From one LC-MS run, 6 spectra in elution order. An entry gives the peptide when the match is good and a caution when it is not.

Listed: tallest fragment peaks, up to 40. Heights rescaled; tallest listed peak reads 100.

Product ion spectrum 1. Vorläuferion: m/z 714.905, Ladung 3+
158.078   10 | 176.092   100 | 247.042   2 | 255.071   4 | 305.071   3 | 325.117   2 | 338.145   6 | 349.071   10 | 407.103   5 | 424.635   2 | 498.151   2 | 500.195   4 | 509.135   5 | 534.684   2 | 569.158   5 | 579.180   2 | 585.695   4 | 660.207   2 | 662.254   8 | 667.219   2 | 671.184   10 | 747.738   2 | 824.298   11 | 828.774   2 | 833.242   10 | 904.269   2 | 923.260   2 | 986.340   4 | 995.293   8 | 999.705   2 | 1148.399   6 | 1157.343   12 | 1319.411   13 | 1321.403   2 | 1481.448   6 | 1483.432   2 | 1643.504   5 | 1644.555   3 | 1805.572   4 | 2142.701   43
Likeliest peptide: unknown
Neutral mass: 2141.693 Da

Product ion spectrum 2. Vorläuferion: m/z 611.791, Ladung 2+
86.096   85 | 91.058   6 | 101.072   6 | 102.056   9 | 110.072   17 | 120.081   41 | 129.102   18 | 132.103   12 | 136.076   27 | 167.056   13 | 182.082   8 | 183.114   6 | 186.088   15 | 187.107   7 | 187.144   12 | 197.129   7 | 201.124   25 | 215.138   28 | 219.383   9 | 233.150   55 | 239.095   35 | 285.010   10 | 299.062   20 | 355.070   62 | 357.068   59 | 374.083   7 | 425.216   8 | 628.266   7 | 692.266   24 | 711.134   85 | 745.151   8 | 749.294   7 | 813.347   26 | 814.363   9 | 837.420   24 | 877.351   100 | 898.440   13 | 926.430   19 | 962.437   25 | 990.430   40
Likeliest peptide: SRM[Oxidation]DGEGQLTL
Confidence: fairly high, 95%
Source protein: Lon protease homolog 2, peroxisomal (LONP2, Q86WA8)
Neutral mass: 1221.567 Da
Ion assignments:
86.096   85 [Imm-L/I] | 91.058   6 [n/a] | 101.072   6 [Imm-Q] | 102.056   9 [Imm-E] | 110.072   17 [n/a] | 120.081   41 [n/a] | 129.102   18 [n/a] | 132.103   12 [y1+] | 136.076   27 [n/a] | 167.056   13 [n/a] | 182.082   8 [n/a] | 183.114   6 [n/a] | 186.088   15 [n/a] | 187.107   7 [n/a] | 187.144   12 [n/a] | 197.129   7 [n/a] | 201.124   25 [n/a] | 215.138   28 [y2-H2O+] | 219.383   9 [n/a] | 233.150   55 [y2+] | 239.095   35 [n/a] | 285.010   10 [n/a] | 299.062   20 [n/a] | 355.070   62 [n/a] | 357.068   59 [n/a] | 374.083   7 [n/a] | 425.216   8 [n/a] | 628.266   7 [b6-CH4SO+] | 692.266   24 [b6+] | 711.134   85 [n/a] | 745.151   8 [n/a] | 749.294   7 [b7+] | 813.347   26 [b8-CH4SO+] | 814.363   9 [n/a] | 837.420   24 [n/a] | 877.351   100 [b8+] | 898.440   13 [n/a] | 926.430   19 [b9-CH4SO+] | 962.437   25 [a9+] | 990.430   40 [b9+]

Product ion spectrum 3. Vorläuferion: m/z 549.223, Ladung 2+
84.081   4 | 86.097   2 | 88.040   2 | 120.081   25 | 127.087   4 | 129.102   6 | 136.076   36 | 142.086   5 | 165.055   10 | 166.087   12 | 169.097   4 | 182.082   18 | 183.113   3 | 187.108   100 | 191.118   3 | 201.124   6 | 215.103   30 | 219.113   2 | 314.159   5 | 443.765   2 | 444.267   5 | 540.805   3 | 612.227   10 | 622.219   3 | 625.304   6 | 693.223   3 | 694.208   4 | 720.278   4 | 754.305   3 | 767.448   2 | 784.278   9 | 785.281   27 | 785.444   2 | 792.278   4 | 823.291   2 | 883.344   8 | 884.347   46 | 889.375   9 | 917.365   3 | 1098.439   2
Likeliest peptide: unknown
Neutral mass: 1096.431 Da

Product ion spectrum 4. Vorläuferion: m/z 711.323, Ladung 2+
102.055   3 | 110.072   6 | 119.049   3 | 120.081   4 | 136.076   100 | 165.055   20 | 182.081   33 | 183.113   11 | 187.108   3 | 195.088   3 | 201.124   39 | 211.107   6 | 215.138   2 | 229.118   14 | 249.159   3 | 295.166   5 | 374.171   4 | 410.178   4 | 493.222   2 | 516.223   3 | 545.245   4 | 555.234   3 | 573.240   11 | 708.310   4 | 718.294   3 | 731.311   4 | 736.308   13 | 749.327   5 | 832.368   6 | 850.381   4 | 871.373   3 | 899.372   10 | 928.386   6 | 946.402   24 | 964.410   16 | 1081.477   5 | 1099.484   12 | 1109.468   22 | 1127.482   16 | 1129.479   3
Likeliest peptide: EVYYGHTNYIY
Confidence: high, 98%
Source protein: Phospholipase A-2-activating protein (PLAA, Q9Y263)
Neutral mass: 1420.631 Da
Ion assignments:
102.055   3 [a1+] | 110.072   6 [Imm-H] | 119.049   3 [n/a] | 120.081   4 [n/a] | 136.076   100 [Imm-Y] | 165.055   20 [n/a] | 182.081   33 [y1+] | 183.113   11 [n/a] | 187.108   3 [n/a] | 195.088   3 [internal-GH] | 201.124   39 [a2+] | 211.107   6 [b2-H2O+] | 215.138   2 [n/a] | 229.118   14 [b2+] | 249.159   3 [n/a] | 295.166   5 [y2+] | 374.171   4 [b3-H2O+] | 410.178   4 [internal-GHTN] | 493.222   2 [n/a] | 516.223   3 [internal-HTNY] | 545.245   4 [n/a] | 555.234   3 [b9-H2O++] | 573.240   11 [n/a] | 708.310   4 [n/a] | 718.294   3 [n/a] | 731.311   4 [b6-H2O+] | 736.308   13 [n/a] | 749.327   5 [b6+] | 832.368   6 [b7-H2O+] | 850.381   4 [b7+] | 871.373   3 [n/a] | 899.372   10 [n/a] | 928.386   6 [n/a] | 946.402   24 [b8-H2O+] | 964.410   16 [b8+] | 1081.477   5 [n/a] | 1099.484   12 [a9+] | 1109.468   22 [b9-H2O+] | 1127.482   16 [b9+] | 1129.479   3 [n/a]

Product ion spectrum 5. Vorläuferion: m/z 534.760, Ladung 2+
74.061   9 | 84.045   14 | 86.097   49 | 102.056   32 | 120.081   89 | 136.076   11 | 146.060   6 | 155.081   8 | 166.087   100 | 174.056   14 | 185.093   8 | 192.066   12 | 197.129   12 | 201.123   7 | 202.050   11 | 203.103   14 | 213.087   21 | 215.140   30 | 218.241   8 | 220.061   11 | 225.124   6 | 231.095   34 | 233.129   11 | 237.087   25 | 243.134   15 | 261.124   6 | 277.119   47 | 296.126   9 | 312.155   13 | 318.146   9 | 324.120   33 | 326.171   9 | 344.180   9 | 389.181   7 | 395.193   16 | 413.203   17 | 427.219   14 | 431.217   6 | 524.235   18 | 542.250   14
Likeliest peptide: ETVTELTEF
Confidence: medium, 80%
Neutral mass: 1067.505 Da
Ion assignments:
74.061   9 [Imm-T] | 84.045   14 [Imm-E-H2O] | 86.097   49 [Imm-L/I] | 102.056   32 [a1+] | 120.081   89 [Imm-F] | 136.076   11 [n/a] | 146.060   6 [n/a] | 155.081   8 [n/a] | 166.087   100 [y1+] | 174.056   14 [n/a] | 185.093   8 [n/a] | 192.066   12 [n/a] | 197.129   12 [internal-LT-H2O] | 201.123   7 [internal-TV] | 202.050   11 [n/a] | 203.103   14 [a2+] | 213.087   21 [b2-H2O+] | 215.140   30 [internal-LT] | 218.241   8 [n/a] | 220.061   11 [n/a] | 225.124   6 [internal-EL-H2O] | 231.095   34 [b2+] | 233.129   11 [n/a] | 237.087   25 [n/a] | 243.134   15 [internal-EL] | 261.124   6 [n/a] | 277.119   47 [y2-H2O+] | 296.126   9 [n/a] | 312.155   13 [b3-H2O+] | 318.146   9 [n/a] | 324.120   33 [n/a] | 326.171   9 [internal-TEL-H2O] | 344.180   9 [internal-TEL] | 389.181   7 [n/a] | 395.193   16 [n/a] | 413.203   17 [b4-H2O+] | 427.219   14 [n/a] | 431.217   6 [b4+] | 524.235   18 [n/a] | 542.250   14 [b5-H2O+]

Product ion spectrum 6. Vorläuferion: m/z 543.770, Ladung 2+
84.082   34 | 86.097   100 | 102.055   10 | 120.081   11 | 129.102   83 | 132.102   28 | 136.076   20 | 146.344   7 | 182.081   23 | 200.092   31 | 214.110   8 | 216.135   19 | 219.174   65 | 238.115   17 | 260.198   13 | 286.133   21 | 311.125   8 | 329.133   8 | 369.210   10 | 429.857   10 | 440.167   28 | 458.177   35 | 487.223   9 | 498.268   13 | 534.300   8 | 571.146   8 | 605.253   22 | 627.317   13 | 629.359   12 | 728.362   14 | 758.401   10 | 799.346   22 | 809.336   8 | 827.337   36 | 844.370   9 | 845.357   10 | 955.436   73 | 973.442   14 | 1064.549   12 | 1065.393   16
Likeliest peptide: not identified
Neutral mass: 1085.525 Da

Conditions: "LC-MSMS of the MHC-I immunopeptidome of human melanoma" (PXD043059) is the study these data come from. Sample from Homo sapiens. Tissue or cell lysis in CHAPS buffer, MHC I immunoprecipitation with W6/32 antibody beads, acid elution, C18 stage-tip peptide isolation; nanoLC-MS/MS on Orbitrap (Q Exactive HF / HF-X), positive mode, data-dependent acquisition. The sample: extract: MHC class I immunoprecipitated peptides. The peptides were analyzed without enzymatic digestion.